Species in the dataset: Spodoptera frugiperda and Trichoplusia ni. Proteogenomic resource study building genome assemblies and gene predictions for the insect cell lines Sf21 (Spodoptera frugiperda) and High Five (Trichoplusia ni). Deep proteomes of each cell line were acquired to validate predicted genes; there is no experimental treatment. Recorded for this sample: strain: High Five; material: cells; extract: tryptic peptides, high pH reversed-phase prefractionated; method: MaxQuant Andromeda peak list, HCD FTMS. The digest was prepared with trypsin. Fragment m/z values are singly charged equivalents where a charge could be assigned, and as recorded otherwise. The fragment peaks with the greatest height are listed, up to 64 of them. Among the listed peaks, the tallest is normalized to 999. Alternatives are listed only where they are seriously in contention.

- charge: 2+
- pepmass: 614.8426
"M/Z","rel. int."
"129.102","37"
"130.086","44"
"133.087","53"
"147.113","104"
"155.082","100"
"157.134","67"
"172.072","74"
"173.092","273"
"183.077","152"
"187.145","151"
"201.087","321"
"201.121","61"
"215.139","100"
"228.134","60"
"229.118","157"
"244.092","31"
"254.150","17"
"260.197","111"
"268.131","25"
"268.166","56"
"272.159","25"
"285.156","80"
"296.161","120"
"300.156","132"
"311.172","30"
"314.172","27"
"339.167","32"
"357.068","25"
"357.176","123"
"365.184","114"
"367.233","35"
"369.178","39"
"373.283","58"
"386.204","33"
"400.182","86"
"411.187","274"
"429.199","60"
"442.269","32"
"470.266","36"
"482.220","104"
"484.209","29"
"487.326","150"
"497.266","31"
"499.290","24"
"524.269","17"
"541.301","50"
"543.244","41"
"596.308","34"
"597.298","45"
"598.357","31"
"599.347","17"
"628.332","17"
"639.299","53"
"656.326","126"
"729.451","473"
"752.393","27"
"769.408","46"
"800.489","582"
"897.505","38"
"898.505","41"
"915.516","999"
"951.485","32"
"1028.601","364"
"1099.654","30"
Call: EALDALENLLK
How sure: 99%
Mods: none | Calculated monoisotopic mass: 1227.6711 Da | Explained intensity: 71% | Backbone bonds with an ion: 8 of 10 | Source protein: Protein mini spindles isoform X1 (LOC113499822, A0A7E5W6N2) | Taxon: Trichoplusia ni | Neutral mass: 1227.671 Da
Fragment assignments:
y1	147.113
y2	260.197
y3	373.283
y4	487.326
y6	729.451
y7	800.489
y8	915.516
y9	1028.601
b2	201.087
b3	314.172
b4	429.199
y1-H2O	129.102
y1-NH3	130.086
y5-H2O	598.357
y8-H2O	897.505
b2-H2O	183.077
b3-H2O	296.161
b4-H2O	411.187
b9-H2O	951.485
a2	173.092
internal NL	228.134
internal LD	229.118
internal EN	244.092
internal ALD	300.156
internal LEN-H2O	339.167
internal LEN	357.176
y8-H2O 13C	898.505